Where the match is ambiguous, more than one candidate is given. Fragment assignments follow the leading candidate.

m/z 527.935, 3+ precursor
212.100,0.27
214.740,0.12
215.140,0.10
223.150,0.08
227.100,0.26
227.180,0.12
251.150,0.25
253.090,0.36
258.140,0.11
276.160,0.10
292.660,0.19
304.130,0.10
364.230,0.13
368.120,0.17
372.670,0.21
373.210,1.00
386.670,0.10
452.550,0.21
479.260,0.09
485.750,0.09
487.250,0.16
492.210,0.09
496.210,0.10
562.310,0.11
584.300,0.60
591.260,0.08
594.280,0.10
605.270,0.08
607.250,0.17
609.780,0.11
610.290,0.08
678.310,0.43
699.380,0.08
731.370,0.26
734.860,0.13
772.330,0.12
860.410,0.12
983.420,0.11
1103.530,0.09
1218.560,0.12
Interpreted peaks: y3 (373.210), y5 (584.300), y11^2 (678.310), internal-HD (253.090), y6 (731.370), internal-PE (227.100), internal-LH (251.150), y5^2 (292.660), internal-HDD (368.120), y4 (487.250), b3 (364.230), y12^2 (734.860), y7 (860.410), y10 (1218.560), y2-18 (258.140), y10^2 (609.780), y2 (276.160), b5 (594.280), internal-HDDK (496.210), y9 (1103.530), y8-18^2 (485.750), b4 (479.260)
Top hit: ILHDDKEFPNPEK - confident
Monoisotopic mass: 1580.7835 Da
Share of listed intensity explained: 69%
Bond coverage: 11 of 12
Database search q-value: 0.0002
Source protein: Cytochrome P450 2C11 (Cyp2c11, P08683)
Protein positions: 394-406
Taxon: Rattus norvegicus
Neutral mass: 1580.783 Da
Peptide ends: one end was not made by the enzyme
Order not fixed by the main ion series: E12-K13

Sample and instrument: The sample was prepared from Rattus norvegicus. Proteins were cut into peptides with trypsin. Instrument = Q Exactive HF-X.